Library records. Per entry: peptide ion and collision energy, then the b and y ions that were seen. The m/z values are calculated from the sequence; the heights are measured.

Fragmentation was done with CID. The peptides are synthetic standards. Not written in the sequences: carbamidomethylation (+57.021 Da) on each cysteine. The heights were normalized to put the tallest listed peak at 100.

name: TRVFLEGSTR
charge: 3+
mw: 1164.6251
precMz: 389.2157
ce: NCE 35
m/e|height|annotation
175.1190|3|y1
182.1030|1|y3^2
210.6137|3|y4^2
252.6501|1|b4^2
258.1561|2|b2
275.1350|10|y5^2
276.1666|3|y2
309.1921|37|b5^2
331.6770|6|y6^2
357.2245|2|b3
363.1987|6|y3
373.7134|100|b6^2
402.2242|9|b7^2
405.2112|1|y7^2
420.2201|56|y4
445.7402|3|b8^2
454.7455|1|y8^2
496.2640|1|b9^2
504.2929|10|b4
532.7960|1|y9^2
549.2627|18|y5
617.3770|18|b5
662.3468|1|y6
746.4196|2|b6
803.4410|1|b7

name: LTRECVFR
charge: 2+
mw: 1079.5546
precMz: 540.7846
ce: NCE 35
m/e|height|annotation
175.1190|31|y1
215.1390|7|b2
250.6450|1|b4^2
291.1469|1|y4^2
322.1874|18|y2
371.2401|18|b3
380.1945|3|b6^2
421.2558|12|y3
433.7187|25|y6^2
453.7287|7|b7^2
484.2426|28|y7^2
500.2827|37|b4
581.2864|54|y4
660.3134|16|b5
710.3290|71|y5
759.3818|61|b6
866.4301|1|y6
906.4502|100|b7
967.4778|1|y7

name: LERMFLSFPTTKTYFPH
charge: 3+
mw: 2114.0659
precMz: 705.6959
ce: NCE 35
m/e|height|annotation
200.1212|1|b3^2
243.1339|1|b2
253.1295|17|y2
282.1343|2|y4^2
332.6581|1|y5^2
339.1756|3|b5^2
395.7177|1|b6^2
396.7056|2|y6^2
399.2350|3|b3
400.1979|6|y3
439.2336|3|b7^2
447.2294|5|y7^2
497.7533|2|y8^2
512.7679|4|b8^2
530.2755|4|b4
546.2797|41|y9^2
561.2943|3|b9^2
563.2612|7|y4
619.8138|16|y10^2
662.3419|4|b11^2
663.3299|6|y11^2
664.3090|27|y5
677.3439|13|b5
719.8719|2|y12^2
726.3894|3|b12^2
776.9133|15|b13^2
790.4280|22|b6
792.4039|17|y6
793.4061|9|y13^2
858.4449|20|b14^2
858.9263|20|y14^2
877.4600|34|b7
893.4516|20|y7
931.9791|48|b15^2
980.5055|23|b16^2
994.4993|13|y8
1001.4982|4|y16^2
1024.5284|100|b8
1091.5520|33|y9
1121.5812|1|b9
1222.6289|7|b10
1238.6205|1|y10
1323.6765|8|b11
1325.6525|5|y11
1451.7715|1|b12
1552.8192|1|b13
1716.8455|1|y14

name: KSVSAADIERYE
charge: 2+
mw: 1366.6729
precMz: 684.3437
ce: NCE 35
m/e|height|annotation
216.1343|4|b2
311.1237|5|y2
315.2027|6|b3
330.1716|1|b7^2
402.2347|5|b4
448.2114|1|y7^2
451.2349|1|b9^2
467.2249|31|y3
473.2718|14|b5
527.2460|3|y9^2
529.2855|35|b10^2
544.3090|16|b6
576.7802|1|y10^2
596.2675|44|y4
610.8171|42|b11^2
620.2962|6|y11^2
659.3359|52|b7
709.3515|100|y5
772.4199|11|b8
824.3785|64|y6
895.4156|87|y7
901.4625|15|b9
966.4527|51|y8
1053.4847|97|y9
1057.5636|5|b10
1152.5531|55|y10
1220.6270|2|b11
1239.5852|98|y11

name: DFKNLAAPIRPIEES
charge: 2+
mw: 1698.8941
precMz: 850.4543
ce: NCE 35
m/e|height|annotation
263.1026|1|b2
364.1351|1|y3
391.1976|3|b3
422.2322|1|y7^2
429.2294|1|b8^2
477.2191|1|y4
505.2405|5|b4
506.2771|2|y9^2
574.2719|9|y5
598.3377|1|y11^2
612.3484|1|b11^2
618.3246|14|b5
655.3591|4|y12^2
668.8904|5|b12^2
689.3617|16|b6
719.4066|19|y13^2
730.3730|18|y6
733.4117|17|b13^2
760.3988|31|b7
792.9409|55|y14^2
797.9330|29|b14^2
843.4570|1|y7
857.4516|1|b8
940.5098|100|y8
970.5356|7|b9
1011.5469|54|y9
1082.5841|48|y10
1126.6367|14|b10
1195.6681|15|y11
1223.6896|1|b11
1309.7111|19|y12
1336.7736|2|b12
1437.8060|1|y13
1465.8162|1|b13

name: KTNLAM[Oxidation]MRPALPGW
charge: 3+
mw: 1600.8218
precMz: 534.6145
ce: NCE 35
m/e|height|annotation
205.0972|5|y1
229.1421|1|b4^2
230.1499|1|b2
262.1186|3|y2
264.6606|1|b5^2
338.1783|1|b6^2
344.1928|1|b3
359.1714|49|y3
398.7269|1|y7^2
457.2769|1|b4
464.2471|1|y8^2
472.2554|1|y4
481.7491|2|b8^2
528.3140|1|b5
543.2925|1|y5
565.7941|2|b10^2
573.2833|1|y10^2
622.3361|100|b11^2
629.8254|1|y11^2
640.3453|1|y6
670.8625|5|b12^2
675.3494|1|b6
686.8469|1|y12^2
699.3732|24|b13^2
737.3707|1|y13^2
796.4464|1|y7
806.3899|1|b7
927.4869|1|y8
962.4910|1|b8
1059.5438|1|b9
1074.5223|1|y9
1145.5594|1|y10

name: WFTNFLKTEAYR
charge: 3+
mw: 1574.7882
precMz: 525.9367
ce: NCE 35
m/e|height|annotation
169.5948|1|y2^2
175.1190|1|y1
205.1133|1|y3^2
320.1585|4|y5^2
334.1550|8|b2
338.1823|2|y2
384.2060|7|y6^2
409.2194|12|y3
435.2027|2|b3
440.7480|5|y7^2
469.2502|2|b7^2
538.2620|6|y4
549.2456|1|b4
571.3036|15|y9^2
584.2953|3|b9^2
619.8138|1|b10^2
621.8275|100|y10^2
639.3097|15|y5
695.3617|67|y11^2
696.3140|18|b5
701.3455|1|b11^2
767.4046|4|y6
809.3981|1|b6
880.4887|1|y7
937.4930|1|b7
1027.5571|1|y8
1038.5408|1|b8
1167.5834|1|b9
1238.6205|1|b10

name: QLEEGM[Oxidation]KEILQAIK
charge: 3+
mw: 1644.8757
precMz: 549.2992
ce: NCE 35
m/e|height|annotation
166.1206|1|y3^2
230.1499|1|y4^2
242.1499|10|b2
260.1969|14|y2
286.6920|11|y5^2
331.2340|13|y3
343.2340|8|y6^2
371.1925|7|b3
407.7553|8|y7^2
459.2926|39|y4
471.8028|24|y8^2
481.2184|11|b8^2
500.2351|10|b4
537.7604|97|b9^2
545.3204|1|y9^2
557.2566|2|b5
572.3766|98|y5
573.8312|94|y10^2
594.3025|10|b10^2
638.3525|56|y11^2
658.3317|4|b11^2
685.4607|100|y6
693.8503|11|b12^2
702.8738|53|y12^2
704.2920|6|b6
750.3923|16|b13^2
759.4158|11|y13^2
814.5033|42|y7
832.3869|1|b7
942.5983|2|y8
961.4295|1|b8
1074.5135|1|b9
1146.6552|1|y10

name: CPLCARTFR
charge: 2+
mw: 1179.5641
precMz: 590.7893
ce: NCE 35
m/e|height|annotation
175.1190|38|y1
258.0907|20|b2
290.1717|2|y4^2
322.1874|25|y2
325.6903|4|y5^2
371.1747|83|b3
405.7056|18|y6^2
423.2350|44|y3
430.1993|9|b7^2
462.2476|61|y7^2
503.7335|32|b8^2
510.7740|42|y8^2
531.2054|34|b4
579.3362|34|y4
602.2425|4|b5
650.3733|29|y5
758.3436|31|b6
810.4039|31|y6
859.3913|22|b7
923.4880|16|y7
1006.4597|100|b8
1020.5408|1|y8